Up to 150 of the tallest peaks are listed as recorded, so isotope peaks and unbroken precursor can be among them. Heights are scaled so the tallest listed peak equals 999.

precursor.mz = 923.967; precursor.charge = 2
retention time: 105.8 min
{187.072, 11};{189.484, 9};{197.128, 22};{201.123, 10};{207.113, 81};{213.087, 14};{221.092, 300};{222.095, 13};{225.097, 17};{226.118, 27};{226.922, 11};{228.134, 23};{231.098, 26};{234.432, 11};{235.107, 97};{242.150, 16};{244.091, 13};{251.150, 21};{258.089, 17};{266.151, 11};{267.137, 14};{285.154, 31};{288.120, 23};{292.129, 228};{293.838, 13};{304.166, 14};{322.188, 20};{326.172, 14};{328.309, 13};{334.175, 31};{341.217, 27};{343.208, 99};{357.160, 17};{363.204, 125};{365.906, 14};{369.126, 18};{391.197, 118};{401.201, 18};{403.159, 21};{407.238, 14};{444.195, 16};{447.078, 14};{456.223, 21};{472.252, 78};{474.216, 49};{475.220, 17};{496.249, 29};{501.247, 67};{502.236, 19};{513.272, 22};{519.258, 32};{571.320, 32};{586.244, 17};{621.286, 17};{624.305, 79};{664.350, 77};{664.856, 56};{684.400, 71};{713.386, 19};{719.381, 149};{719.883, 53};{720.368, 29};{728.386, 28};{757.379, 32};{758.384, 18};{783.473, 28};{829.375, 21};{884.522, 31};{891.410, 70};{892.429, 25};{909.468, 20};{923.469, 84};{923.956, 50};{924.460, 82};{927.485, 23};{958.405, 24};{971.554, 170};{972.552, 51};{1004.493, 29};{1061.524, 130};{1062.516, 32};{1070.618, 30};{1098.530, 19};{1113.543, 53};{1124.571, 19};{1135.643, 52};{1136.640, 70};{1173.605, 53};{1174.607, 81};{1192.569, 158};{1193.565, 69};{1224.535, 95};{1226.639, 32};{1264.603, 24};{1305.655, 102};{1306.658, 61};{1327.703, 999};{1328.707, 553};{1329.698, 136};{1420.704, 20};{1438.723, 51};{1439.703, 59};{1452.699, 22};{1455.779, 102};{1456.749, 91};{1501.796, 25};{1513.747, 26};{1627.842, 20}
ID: SFGVQPC[+57.0215]VSTVLVEPAR with an M+1 precursor (prob. 90%)
PTMs: carbamidomethylation on C7
Chemical formula: C81H132N22O25S
Intensity explained: 55%
From protein: F-box only protein 30 (FBXO30, Q8TB52)
Species: Homo sapiens
Stretches of unproven order: S1-F2, P6-C7, P15-R17
Peak labels: 1327.703: y12, 1328.707: y12 isotope, 292.129: b3, 971.554: y9, 719.381: y13-H2O 2+, 363.204: a4, 391.197: b4, 1455.779: y13, 343.208: y3, 235.107: b2, 207.113: a2, 472.252: y4, 664.350: y12 2+, 684.400: y6, 501.247: b5-H2O, 664.856: y12 2+ isotope, 719.883: y13-H2O 2+ isotope, 972.552: y9 isotope, 1438.723: y13-NH3, 571.320: y5, 519.258: b5, 285.154: int(GVQ), 884.522: y8, 1070.618: y10, 783.473: y7, 728.386: y13 2+, 226.118: int(QP), 228.134: int(VQ), 502.236: b5-NH3, 258.089: int(PC[+57.0215]), 357.160: int(PC[+57.0215]V), 304.166: int(FGV), 326.172: int(VEP), 201.123: int(TV)

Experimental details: In terms of species, the sample is from Homo sapiens. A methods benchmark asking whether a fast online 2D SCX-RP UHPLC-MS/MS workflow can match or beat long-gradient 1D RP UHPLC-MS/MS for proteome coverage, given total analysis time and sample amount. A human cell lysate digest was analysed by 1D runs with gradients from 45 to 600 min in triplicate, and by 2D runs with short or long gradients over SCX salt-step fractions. Sample conditions: run type: fraction series; material: cell lysate tryptic digest; method: 2D SCX-RP UHPLC-MS/MS, long gradients; fraction: SCX 20 mM salt step. Peptides were generated by digestion with trypsin. The peptide ions were fragmented by HCD.